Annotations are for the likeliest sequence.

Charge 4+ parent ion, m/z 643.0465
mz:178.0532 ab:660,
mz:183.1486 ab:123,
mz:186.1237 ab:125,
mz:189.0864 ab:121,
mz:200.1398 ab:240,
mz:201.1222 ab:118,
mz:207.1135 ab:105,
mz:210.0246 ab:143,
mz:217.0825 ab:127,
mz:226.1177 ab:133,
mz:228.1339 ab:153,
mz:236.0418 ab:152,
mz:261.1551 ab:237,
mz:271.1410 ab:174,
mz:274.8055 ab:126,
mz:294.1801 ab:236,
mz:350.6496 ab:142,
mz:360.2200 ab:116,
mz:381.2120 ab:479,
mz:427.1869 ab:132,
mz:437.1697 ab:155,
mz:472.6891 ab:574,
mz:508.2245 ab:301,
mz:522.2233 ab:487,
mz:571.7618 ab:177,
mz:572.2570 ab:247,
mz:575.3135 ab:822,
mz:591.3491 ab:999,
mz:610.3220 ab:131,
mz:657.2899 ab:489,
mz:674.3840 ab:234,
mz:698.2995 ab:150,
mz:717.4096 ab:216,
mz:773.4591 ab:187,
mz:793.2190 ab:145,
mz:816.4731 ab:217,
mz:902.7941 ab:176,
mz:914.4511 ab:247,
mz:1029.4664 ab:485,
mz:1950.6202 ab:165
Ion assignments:
294.1801 → y2 +FK
381.2120 → y3 +S
591.3491 → y5 +PL
914.4511 → y7 +C(+57.02)Y
1029.4664 → y8 +D
437.1697 → b7(2+)
472.6891 → b8(2+) +A
522.2233 → b9(2+) +V
571.7618 → b10(2+) +V
657.2899 → b12(2+) +NG
189.0864 → int(SE-CO)
200.1398 → int(KA)
201.1222 → int(LS)
217.0825 → int(SE)
228.1339 → int(VQ)
271.1410 → int(VNG)
Best hit: C(+57.02)KASEHC(+57.02)AVVNGVQDC(+57.02)YPLSFK
How sure: 90%
Mods: carbamidomethylation on C1, carbamidomethylation on C7 and carbamidomethylation on C16
Elemental formula: C109H169N31O35S3
Precursor error: +0.4 ppm
Matched intensity: 50%
Cleavages seen: 10 of 21
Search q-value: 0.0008

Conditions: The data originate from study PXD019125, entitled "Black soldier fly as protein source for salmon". The sample was taken from Salmo salar. Enzyme: trypsin. For these measurements the instrument was Q Exactive and fragmentation was done by HCD.